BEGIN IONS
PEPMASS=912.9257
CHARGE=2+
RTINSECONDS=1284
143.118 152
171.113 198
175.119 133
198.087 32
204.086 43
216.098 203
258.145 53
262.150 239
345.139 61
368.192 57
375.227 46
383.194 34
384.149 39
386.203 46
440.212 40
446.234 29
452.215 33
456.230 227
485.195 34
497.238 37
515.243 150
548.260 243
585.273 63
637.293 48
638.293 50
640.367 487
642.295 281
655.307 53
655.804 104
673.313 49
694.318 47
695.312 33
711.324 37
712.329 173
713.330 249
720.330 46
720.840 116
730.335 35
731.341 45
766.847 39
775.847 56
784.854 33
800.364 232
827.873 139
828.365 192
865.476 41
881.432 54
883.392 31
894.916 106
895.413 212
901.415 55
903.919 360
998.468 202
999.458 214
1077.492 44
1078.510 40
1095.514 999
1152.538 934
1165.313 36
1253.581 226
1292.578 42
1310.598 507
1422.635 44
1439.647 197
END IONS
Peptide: GLSQEGTGPPTSAGEGHSR
Probability: 0.99
Theoretical neutral mass: 1823.8398 Da
Precursor mass error: -1.6 ppm
Share of listed intensity explained: 77%
Cleavages seen: 16 of 18
Protein: E3 ubiquitin-protein ligase RNF213 (RNF213, Q63HN8)
Residues: 215-233
Residues the ladder does not order: G1-L2, G16-H17
Peak annotations: 175.12 is y1; 262.15 is y2; 456.23 is y4; 585.27 is y5; 642.30 is y6; 713.33 is y7; 800.36 is y8; 901.42 is y9; 998.47 is y10; 1095.51 is y11; 548.26 is y11(2+); 1152.54 is y12; 1253.58 is y13; 1310.60 is y14; 655.80 is y14(2+); 1439.65 is y15; 720.33 is y15(2+); 827.87 is y17(2+); 171.11 is b2; 258.15 is b3; 386.20 is b4; 515.24 is b5; 673.31 is b7; 730.34 is b8; 695.31 is y7-H2O; 883.39 is y9-H2O; 1077.49 is y11-H2O; 1422.64 is y15-NH3; 711.32 is y15-H2O(2+); 775.85 is y16-NH3(2+); 368.19 is b4-H2O; 497.24 is b5-H2O; 655.31 is b7-H2O; 712.33 is b8-H2O; 143.12 is a2; 903.92 is prec-H2O(2+); 198.09 is int. SQ-H2O; 216.10 is int. SQ; 345.14 is int. SQE; 383.19 is int. PPTS

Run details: Taxonomy: Homo sapiens. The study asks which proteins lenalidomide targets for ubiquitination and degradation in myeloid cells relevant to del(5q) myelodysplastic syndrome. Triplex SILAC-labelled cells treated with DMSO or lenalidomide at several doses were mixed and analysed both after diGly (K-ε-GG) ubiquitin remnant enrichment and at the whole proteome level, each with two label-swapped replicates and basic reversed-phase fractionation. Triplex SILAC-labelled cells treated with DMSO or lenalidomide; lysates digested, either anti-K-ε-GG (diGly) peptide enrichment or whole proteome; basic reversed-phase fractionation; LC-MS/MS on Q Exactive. Conditions of this sample: extract: whole proteome; method: triplex SILAC (light/medium/heavy), basic reversed-phase fractionation, Q Exactive; silac mix: light lenalidomide 1 uM, medium lenalidomide 10 uM, heavy DMSO; fraction: 09. Proteolytic enzyme: trypsin. Fragmentation = HCD.